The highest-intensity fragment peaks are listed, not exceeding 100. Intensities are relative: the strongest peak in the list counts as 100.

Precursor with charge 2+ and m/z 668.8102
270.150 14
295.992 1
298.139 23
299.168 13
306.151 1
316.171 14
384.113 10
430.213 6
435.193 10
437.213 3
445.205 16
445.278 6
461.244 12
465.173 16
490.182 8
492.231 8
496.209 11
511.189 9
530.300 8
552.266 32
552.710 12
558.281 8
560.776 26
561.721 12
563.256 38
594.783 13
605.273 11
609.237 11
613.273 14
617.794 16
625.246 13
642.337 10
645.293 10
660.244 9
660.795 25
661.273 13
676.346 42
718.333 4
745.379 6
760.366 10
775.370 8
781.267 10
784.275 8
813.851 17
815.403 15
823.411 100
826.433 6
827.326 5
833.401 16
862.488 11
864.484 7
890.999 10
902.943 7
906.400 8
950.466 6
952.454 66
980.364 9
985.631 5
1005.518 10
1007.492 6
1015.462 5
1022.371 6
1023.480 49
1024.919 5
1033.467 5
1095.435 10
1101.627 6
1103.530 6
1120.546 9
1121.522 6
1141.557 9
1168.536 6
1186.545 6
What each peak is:
ion	m/z
y4	563.256
y5 +L	676.346
y6 +F	823.411
y7 +E	952.454
y8 +A	1023.480
y9 +P	1120.546
y9^2+	560.776
b6	661.273
y9-NH3	1103.530
y9-NH3^2+	552.266
b5-H2O	496.209
int(PAE)	298.139
int(PAEF)	445.205
Putative IDs:
  ESPAEFLQEMR (secure)
Elemental formula: C57H89N15O20S; Share of listed intensity explained: 44%; Order not fixed by the main ion series: E1-S2, Q8-R11

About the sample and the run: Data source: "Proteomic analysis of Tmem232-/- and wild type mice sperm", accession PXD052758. Sample origin: Mus musculus. The sample: material: sperm from caudal epididymis; time: 8 weeks old; multiplexed genotypes: Tmem232 knockout and wild type. Digestion of the proteins employed trypsin. Which instrument? timsTOF Pro. Multiply charged fragments may be listed at their singly charged m/z, since the data were charge-deconvoluted.